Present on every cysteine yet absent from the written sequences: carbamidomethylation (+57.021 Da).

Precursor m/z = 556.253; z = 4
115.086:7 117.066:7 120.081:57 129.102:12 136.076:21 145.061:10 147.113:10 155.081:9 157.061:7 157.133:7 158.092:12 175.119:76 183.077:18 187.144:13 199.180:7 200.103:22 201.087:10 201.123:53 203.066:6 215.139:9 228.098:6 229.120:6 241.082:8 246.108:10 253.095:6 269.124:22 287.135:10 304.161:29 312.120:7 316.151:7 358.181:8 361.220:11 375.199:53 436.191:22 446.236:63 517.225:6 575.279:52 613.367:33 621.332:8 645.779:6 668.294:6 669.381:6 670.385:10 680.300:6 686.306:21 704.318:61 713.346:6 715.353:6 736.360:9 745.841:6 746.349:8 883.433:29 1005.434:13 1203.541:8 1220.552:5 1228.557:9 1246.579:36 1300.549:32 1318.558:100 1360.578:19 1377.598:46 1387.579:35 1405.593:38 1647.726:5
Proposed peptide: SGTIFDNFLIGDSIEEAAER, carrying a calcium ion in place of two protons (+37.947 Da) at an undetermined site
Conf.: fairly high
Could also be: none in contention
Protein: Calreticulin (LOC118281274, A0A2H1WNA6) | Residues: 323-342 | Protein's organism: Spodoptera frugiperda | Neutral mass: 2220.983 Da
What each peak is: b12 (1318.558), y1 (175.119), y4 (446.236), y6 (704.318), imm(F) (120.081), SI internal (201.123), y3 (375.199), y5 (575.279), a13 (1377.598), b13 (1405.593), b13-H2O (1387.579), b12-H2O (1300.549), y2 (304.161), y6-H2O (686.306), EA-H2O internal (183.077), TI-CO internal (187.144), y1-NH3 (158.092), y2-NH3 (287.135), b3 (246.108), EA internal (201.087), b2 (145.061), TI internal (215.139), b11 (1203.541), DSI internal (316.151), a2 (117.066), b3-H2O (228.098), DS internal (203.066), b15 (1647.726)

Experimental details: The study's record names Spodoptera frugiperda and Trichoplusia ni. Sample details: strain: Sf21; material: cells; extract: tryptic peptides, high pH reversed-phase prefractionated; method: MaxQuant Andromeda peak list, HCD FTMS. Protein cleavage by trypsin. Fragments with a clear isotope pattern were recalculated as singly charged ions.